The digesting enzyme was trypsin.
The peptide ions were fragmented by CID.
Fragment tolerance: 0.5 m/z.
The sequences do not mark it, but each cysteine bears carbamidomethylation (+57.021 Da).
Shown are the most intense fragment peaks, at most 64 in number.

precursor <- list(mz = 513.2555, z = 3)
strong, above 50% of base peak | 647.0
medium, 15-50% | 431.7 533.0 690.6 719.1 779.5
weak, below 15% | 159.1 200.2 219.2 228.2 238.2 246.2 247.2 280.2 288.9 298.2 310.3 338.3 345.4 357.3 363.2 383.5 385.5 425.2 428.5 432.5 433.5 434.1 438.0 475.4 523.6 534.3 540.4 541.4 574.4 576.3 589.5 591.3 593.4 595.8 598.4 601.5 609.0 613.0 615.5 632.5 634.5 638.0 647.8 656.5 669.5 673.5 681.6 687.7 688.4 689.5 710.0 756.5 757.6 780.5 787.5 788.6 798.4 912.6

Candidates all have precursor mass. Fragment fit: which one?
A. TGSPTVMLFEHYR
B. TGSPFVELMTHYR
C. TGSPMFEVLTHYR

C; TGSPMFEVLTHYR. Matched b and y fragment ions: 11 for A, 12 for B and 15 for C.

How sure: almost certain, 99%
Interpreted peaks: 647.0 is y10++ | 690.6 is y11++ | 533.0 is y8++ | 431.7 is y10+++ | 719.1 is y12++ | 598.4 is y9++ | 681.6 is y11-H2O++ | 576.3 is y4 | 689.5 is y5 | 338.3 is y2 | 475.4 is y3 | 246.2 is b3 | 159.1 is b2 | 228.2 is b3-H2O